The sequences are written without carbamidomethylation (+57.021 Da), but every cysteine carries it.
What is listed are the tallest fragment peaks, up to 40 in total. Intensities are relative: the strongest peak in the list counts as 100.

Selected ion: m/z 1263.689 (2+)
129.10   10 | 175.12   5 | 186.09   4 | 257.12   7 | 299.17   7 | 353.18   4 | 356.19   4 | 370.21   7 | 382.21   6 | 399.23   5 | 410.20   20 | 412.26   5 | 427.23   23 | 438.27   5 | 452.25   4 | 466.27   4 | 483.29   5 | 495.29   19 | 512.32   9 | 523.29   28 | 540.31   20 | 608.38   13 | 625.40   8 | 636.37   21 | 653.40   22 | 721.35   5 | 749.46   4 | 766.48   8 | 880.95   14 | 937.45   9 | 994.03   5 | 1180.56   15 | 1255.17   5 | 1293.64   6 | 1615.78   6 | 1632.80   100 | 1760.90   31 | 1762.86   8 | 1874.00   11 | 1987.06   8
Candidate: GIANAILIKPNQIGSVSETMQSVR (90%)
Elemental formula: C108H188N32O35S; Calculated monoisotopic mass: 2525.3636 Da; Explained intensity: 79%; Cleavages seen: 9 of 23; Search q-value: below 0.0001; Protein match: Enolase (eno, A0AAI8MKV9); Protein positions: 330-353; Protein's organism: Helicobacter cinaedi; Neutral mass: 2525.363 Da; Residues whose order the peaks leave open: G1-N4, P10-Q12, G14-V23
Peak annotations: [(175.12, "y(1)"), (186.09, "int. AN"), (257.12, "int. ANA"), (299.17, "int. IAN"), (356.19, "b(4)"), (370.21, "int. IANA"), (399.23, "a(5)"), (410.20, "b(5)-NH3"), (412.26, "int. NAIL"), (427.23, "b(5)"), (512.32, "a(6)"), (523.29, "b(6)-NH3"), (540.31, "b(6)"), (625.40, "a(7)"), (636.37, "b(7)-NH3"), (653.40, "b(7)"), (749.46, "b(8)-NH3"), (766.48, "b(8)"), (880.95, "y(16)++"), (994.03, "y(18)++"), (1180.56, "y(11)"), (1255.17, "prec-NH3++"), (1293.64, "y(12)"), (1615.78, "y(15)-NH3"), (1632.80, "y(15)"), (1760.90, "y(16)"), (1987.06, "y(18)")]

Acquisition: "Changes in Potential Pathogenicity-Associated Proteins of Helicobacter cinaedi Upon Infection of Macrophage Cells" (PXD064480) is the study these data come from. The sample was obtained from Helicobacter cinaedi CCUG 18818 = ATCC BAA-847. Sample details: strain: ATCC BAA-847. The peptides result from digestion with trypsin. Run on Q Exactive HF.